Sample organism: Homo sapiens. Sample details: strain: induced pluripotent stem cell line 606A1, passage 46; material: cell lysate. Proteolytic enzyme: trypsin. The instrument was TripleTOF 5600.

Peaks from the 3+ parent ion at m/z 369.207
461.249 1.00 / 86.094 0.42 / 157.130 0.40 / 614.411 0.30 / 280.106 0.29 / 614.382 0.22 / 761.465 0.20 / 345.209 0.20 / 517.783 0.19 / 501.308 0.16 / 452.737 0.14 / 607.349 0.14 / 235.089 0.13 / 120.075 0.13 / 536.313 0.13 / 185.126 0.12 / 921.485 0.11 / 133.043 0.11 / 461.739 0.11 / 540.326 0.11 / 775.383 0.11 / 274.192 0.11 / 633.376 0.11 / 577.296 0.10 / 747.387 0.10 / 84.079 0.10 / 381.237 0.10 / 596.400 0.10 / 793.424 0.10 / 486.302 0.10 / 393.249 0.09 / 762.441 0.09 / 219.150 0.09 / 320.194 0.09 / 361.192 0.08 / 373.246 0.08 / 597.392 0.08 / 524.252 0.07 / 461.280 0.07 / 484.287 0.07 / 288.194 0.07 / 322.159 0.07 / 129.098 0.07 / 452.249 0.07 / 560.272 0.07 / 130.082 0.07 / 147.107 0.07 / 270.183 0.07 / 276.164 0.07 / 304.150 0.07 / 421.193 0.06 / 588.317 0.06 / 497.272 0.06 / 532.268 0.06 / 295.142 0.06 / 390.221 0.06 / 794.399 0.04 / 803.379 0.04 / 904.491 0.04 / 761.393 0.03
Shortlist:
#1 AIC(cam)FLRPTK	95%
PTMs: carbamidomethylation on C3; Elemental formula: C50H84N14O12S; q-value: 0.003; From protein: Vacuolar protein sorting-associated protein 45 (VPS45, Q9NRW7); Protein positions: 68-76; Protein's organism: Homo sapiens; Stretches of unproven order: P7-K9
Peaks accounted for: 345.209 [y3], 501.308 [y4], 614.382 [y5], 761.465 [y6], 381.237 [y6++], 921.485 [y7], 461.249 [y7++], 517.783 [y8++], 185.126 [b2], 761.393 [b6], 130.082 [y1-NH3], 484.287 [y4-NH3], 452.249 [y7-H2O++], 452.737 [y7-NH3++], 157.130 [a2], 84.079 [immonium K-NH3], 86.094 [immonium L/I], 133.043 [immonium C(cam)]